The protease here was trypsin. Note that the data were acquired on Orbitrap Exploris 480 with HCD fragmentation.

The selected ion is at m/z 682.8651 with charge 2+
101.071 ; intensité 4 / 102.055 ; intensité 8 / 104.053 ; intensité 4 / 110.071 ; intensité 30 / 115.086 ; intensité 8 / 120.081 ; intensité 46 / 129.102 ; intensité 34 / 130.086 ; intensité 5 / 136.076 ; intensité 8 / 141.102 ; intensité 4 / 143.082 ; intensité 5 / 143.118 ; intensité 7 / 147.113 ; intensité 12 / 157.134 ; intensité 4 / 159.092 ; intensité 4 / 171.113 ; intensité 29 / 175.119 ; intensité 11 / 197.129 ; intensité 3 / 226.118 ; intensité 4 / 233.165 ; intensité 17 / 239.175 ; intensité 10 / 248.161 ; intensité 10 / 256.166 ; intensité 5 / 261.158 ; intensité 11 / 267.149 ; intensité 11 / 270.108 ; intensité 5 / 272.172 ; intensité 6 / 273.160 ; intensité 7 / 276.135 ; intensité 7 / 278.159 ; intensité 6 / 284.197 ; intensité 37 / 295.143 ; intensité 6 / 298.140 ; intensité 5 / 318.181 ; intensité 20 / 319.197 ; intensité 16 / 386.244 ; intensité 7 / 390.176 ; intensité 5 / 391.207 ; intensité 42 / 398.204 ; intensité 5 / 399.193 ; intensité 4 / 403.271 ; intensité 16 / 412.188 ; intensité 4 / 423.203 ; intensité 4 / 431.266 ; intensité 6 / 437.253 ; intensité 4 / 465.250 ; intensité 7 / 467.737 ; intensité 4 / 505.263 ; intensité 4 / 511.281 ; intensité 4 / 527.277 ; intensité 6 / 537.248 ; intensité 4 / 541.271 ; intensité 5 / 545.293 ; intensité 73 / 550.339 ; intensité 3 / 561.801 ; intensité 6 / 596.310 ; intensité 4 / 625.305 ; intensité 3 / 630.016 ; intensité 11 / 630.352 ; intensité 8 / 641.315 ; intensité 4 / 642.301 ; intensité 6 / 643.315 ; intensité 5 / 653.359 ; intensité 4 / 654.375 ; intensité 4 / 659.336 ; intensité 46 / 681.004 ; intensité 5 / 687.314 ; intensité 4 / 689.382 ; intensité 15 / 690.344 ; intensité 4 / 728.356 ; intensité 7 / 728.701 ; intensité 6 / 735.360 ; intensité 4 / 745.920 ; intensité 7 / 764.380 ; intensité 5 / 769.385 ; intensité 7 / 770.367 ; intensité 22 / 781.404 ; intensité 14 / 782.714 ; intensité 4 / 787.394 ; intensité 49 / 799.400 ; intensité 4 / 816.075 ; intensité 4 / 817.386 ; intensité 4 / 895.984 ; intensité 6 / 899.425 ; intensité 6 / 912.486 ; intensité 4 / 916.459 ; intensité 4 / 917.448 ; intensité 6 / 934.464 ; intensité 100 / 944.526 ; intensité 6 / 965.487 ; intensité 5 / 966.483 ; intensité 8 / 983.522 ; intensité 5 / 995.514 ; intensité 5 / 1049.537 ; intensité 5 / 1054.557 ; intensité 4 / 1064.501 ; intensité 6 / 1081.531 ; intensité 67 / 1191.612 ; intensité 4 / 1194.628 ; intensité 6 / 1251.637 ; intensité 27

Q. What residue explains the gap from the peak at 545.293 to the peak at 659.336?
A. Subtraction gives 114.043, which matches the residue mass of asparagine (N) (114.043).

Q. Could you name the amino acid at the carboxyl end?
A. Lysine, symbol K.

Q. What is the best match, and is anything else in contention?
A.
1) IGLFFQNPEATK	0.99

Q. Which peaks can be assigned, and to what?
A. 934.46 -> y8; 545.29 -> y5; 1081.53 -> y9; 787.39 -> y7; 120.08 -> immonium F; 659.34 -> y6; 284.20 -> b3; 129.10 -> y1-H2O; 171.11 -> b2; 1251.64 -> y11; 770.37 -> y7-NH3; 318.18 -> int GLF; 233.17 -> int LF-CO; 403.27 -> a4; 319.20 -> y3; 147.11 -> y1; 267.15 -> int FF-CO; 261.16 -> int LF; 248.16 -> y2; 102.06 -> immonium E; 143.12 -> a2; 465.25 -> int GLFF; 769.39 -> y7-H2O; 276.14 -> int FQ; 1064.50 -> y9-NH3; 527.28 -> y5-H2O; 295.14 -> int FF; 431.27 -> b4; 541.27 -> y9 2+; 130.09 -> y1-NH3; 298.14 -> int PEA; 390.18 -> int FQN; 423.20 -> int FFQ; 101.07 -> immonium Q; 467.74 -> y8 2+; 537.25 -> int FFQN; 916.46 -> y8-H2O